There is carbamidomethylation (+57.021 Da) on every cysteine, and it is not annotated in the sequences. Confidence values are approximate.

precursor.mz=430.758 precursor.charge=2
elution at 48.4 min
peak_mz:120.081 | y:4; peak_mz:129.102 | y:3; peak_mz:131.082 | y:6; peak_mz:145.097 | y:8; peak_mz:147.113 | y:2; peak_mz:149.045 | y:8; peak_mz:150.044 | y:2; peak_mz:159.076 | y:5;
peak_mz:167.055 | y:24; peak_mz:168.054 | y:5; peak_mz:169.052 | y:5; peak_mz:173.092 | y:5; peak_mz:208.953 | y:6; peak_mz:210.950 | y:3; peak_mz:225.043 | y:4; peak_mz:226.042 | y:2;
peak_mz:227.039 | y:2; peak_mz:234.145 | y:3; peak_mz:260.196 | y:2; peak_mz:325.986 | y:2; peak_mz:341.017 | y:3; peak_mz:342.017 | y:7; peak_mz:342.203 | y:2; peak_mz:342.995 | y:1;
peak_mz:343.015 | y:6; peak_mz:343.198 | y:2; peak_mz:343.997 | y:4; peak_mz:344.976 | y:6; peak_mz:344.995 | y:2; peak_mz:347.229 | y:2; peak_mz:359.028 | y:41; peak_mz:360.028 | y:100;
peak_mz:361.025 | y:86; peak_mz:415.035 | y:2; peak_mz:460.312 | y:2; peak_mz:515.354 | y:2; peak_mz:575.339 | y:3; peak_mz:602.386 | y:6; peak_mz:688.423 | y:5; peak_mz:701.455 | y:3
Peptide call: TAIDIISK
Probability: 90%
Mods: none
Chemical formula: C38H69N9O13
Intensity explained: 8%
Bond coverage: 6 of 7
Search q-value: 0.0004
From protein: Deoxyhypusine hydroxylase (LIA1, A0A0F7SJR0)
Protein positions: 41-48
Taxon: Phaffia rhodozyma
Order taken from the database: T1-A2
Identified fragments:
| m/z | ion |
|---|---|
| 145.097 | a_2+ |
| 688.423 | y_6+ |
| 173.092 | b_2+ |
| 575.339 | y_5+ |
| 234.145 | y_2+ |
| 129.102 | y_1-H2O+ |
| 147.113 | y_1+ |
| 347.229 | y_3+ |
| 460.312 | y_4+ |

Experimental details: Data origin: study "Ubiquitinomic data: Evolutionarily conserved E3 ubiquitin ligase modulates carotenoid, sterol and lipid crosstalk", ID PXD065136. The sample was taken from Phaffia rhodozyma. Sample conditions: strain: CBS 6938; genotype: wild type; material: cells; time: 12 h culture; extract: K-ε-GG ubiquitin remnant peptide enrichment. The proteins were cleaved with trypsin. Mass spectrometer Q Exactive HF-X, fragmentation HCD.